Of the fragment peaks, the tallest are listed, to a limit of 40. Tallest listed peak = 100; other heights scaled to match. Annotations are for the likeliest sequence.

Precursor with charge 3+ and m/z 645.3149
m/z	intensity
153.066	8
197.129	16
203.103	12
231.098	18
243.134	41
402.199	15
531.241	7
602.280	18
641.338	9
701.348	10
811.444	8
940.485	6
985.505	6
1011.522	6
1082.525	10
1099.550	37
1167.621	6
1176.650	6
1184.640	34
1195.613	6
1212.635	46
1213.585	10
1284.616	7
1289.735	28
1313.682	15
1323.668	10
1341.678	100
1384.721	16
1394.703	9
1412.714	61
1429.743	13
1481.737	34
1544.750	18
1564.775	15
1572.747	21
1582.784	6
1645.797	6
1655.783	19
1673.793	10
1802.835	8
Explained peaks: {"402.199": "b4", "531.241": "b5 +E", "602.280": "b6 +A", "701.348": "b7 +V", "985.505": "b9 +QR", "1099.550": "b10 +N", "1212.635": "b11 +I", "1341.678": "b12 +E", "1412.714": "b13 +A", "1572.747": "b14 +C(cam)", "1673.793": "b15 +T", "1802.835": "b16 +E", "243.134": "y2-H2O", "1082.525": "b10-NH3", "1195.613": "b11-NH3", "1323.668": "b12-H2O", "1394.703": "b13-H2O", "1655.783": "b15-H2O", "1184.640": "a11", "1313.682": "a12", "1384.721": "a13", "1544.750": "a14", "1645.797": "a15", "203.103": "internal-TE-CO", "231.098": "internal-TE"}
Proposed sequence: KGTDEAVQRNIEAC(cam)TEL (confidence 99%)
Elemental formula: C78H132N24O31S
Precursor error: +0.9 ppm
Backbone bonds with an ion: 12 of 16
Organism: Caenorhabditis elegans
Measured neutral mass: 1932.923 Da

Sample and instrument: Species: Caenorhabditis elegans. The proteins underwent chymotrypsin digestion.